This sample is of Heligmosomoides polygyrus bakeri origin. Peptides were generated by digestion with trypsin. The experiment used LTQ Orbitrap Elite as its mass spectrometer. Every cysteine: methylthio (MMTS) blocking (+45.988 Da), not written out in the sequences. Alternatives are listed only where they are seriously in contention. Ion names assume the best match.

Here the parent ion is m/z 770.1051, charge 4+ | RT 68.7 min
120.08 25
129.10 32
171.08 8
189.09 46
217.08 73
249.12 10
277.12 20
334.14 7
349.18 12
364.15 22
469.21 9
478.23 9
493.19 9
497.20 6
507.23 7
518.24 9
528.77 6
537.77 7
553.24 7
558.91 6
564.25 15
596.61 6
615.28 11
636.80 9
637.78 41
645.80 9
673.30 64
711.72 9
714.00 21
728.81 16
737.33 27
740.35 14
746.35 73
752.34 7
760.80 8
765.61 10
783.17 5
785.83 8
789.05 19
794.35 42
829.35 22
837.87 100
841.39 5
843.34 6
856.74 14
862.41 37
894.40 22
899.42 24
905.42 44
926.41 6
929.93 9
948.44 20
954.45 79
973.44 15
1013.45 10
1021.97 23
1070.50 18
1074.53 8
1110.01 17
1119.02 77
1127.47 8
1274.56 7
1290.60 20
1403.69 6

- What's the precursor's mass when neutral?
  Multiplying (m/z − 1.00728) by 4 gives a neutral mass of 3076.391 Da.

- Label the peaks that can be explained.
  y3 = 349.18, y4 = 478.23, y5 = 615.28, y6 = 752.34, y8 = 926.41, y9 = 1013.45, y9^2+ = 507.23, y10 = 1127.47, y10^2+ = 564.25, y11 = 1274.56, y11^2+ = 637.78, y12^2+ = 673.30, y13^2+ = 737.33, y14^2+ = 794.35, y15^2+ = 837.87, y15^3+ = 558.91, y16^2+ = 894.40, y16^3+ = 596.61, y17^2+ = 929.93, y18^2+ = 973.44, y19^2+ = 1021.97, y20^2+ = 1070.50, y20^3+ = 714.00, y21^2+ = 1119.02, y21^3+ = 746.35, y22^3+ = 789.05, y24^3+ = 862.41, y25^3+ = 905.42, y26^3+ = 954.45, b2 = 217.08, b3 = 364.15, b4 = 493.19, b9^2+ = 518.24, b12 = 1290.60, b12^2+ = 645.80, b13 = 1403.69, y13-NH3^2+ = 728.81, y14-NH3^2+ = 785.83, y15-NH3^2+ = 829.35, y21-H2O^2+ = 1110.01, b12-H2O^2+ = 636.80, a2 = 189.09, precursor-H2O^4+ = 765.61, internal-EF-CO = 249.12, internal-EF = 277.12, internal-FEG = 334.14, internal-FEGY = 497.20, F immonium = 120.08

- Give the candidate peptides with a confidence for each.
  SEFEGYKPPPSAISNQAFNSSSHHESSR (prob. 99%)

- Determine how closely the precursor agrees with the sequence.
  Calculated m/z 770.1051 implies an error of +0.1 ppm.

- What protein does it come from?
  SHSP domain-containing protein (HPBE_LOCUS8391, A0A3P7ZEC2), residues 43 to 70.